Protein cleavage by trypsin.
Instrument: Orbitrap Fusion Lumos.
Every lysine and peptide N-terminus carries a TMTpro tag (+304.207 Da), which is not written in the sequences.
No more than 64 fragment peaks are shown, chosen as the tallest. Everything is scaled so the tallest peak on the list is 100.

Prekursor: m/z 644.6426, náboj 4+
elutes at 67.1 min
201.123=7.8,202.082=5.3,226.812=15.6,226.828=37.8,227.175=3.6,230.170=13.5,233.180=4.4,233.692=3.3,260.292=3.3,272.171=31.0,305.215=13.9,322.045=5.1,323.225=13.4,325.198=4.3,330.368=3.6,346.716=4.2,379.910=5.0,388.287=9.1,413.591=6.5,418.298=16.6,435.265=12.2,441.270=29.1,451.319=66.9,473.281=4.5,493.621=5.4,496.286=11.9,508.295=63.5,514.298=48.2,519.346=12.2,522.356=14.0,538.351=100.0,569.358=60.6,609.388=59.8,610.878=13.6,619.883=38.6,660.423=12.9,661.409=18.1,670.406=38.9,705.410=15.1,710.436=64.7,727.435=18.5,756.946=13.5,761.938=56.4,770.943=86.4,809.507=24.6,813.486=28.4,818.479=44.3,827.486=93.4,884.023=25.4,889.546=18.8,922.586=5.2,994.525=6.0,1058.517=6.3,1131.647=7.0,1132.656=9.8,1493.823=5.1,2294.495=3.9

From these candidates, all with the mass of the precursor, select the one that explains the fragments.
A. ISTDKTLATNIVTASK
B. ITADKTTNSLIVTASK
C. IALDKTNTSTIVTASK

Candidate B, ITADKTTNSLIVTASK.

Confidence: high
Fragment annotation: 201.12 int(SL) | 202.08 int(NS) | 227.18 int(LI) | 305.22 cleaved tag | 346.72 y4-H2O^2+ | 418.30 b1 | 451.32 y1 | 519.35 b2 | 538.35 y2 | 569.36 b5^2+ | 609.39 y3 | 610.88 b6-H2O^2+ | 619.88 b6^2+ | 670.41 b7^2+ | 705.41 b4 | 710.44 y4 | 727.44 b8^2+ | 761.94 b9-H2O^2+ | 770.94 b9^2+ | 809.51 y5 | 818.48 b10-H2O^2+ | 827.49 b10^2+ | 884.02 b11^2+ | 922.59 y6